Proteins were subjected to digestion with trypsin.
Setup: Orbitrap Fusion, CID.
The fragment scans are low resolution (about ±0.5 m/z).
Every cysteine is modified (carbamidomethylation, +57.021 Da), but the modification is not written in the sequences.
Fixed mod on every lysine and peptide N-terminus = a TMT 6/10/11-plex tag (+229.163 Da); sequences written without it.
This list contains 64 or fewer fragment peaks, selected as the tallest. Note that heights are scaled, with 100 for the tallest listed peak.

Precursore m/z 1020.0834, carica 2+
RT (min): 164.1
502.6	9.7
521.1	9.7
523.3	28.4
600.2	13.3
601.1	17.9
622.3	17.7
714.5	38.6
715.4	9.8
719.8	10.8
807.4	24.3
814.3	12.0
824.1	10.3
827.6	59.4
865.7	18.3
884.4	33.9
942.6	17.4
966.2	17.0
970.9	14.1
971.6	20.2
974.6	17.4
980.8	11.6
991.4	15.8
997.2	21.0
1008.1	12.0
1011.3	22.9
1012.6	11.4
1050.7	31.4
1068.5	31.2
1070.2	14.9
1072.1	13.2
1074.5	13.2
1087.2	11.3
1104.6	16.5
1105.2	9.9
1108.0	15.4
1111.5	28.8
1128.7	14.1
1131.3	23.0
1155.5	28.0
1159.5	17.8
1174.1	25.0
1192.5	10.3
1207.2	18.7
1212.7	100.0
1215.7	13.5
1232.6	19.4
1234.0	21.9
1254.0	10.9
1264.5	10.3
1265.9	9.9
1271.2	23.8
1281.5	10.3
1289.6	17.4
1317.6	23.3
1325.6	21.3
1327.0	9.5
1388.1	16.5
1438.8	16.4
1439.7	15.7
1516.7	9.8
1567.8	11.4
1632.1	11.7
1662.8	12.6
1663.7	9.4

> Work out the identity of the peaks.
- y2 +FK, 523.3
- y3 +V, 622.3
- y5 +GQ, 807.4
- y8 +GGF, 1068.5
- y9 +S, 1155.5
- y10 +G, 1212.7
- y11 +I, 1325.6
- y12 +L, 1438.8
- y13 +E, 1567.8
- b4, 714.5
- b6 +IG, 884.4
- b7 +S, 971.6
- b10 +GGF, 1232.6
- b11 +G, 1289.6
- b13 +QV, 1516.7
- b4 M+1, 715.4
- y12 M+1, 1439.7

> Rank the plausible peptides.
EIELIGSGGFGQVFK [confident]

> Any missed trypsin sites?
None.

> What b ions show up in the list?
b4, b6, b7, b10, b11 and b13.

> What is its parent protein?
Interferon-induced, double-stranded RNA-activated protein kinase (EIF2AK2, P19525), residues 269 to 283.

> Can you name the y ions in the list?
y2, y3, y5, y8, y9, y10, y11, y12 and y13.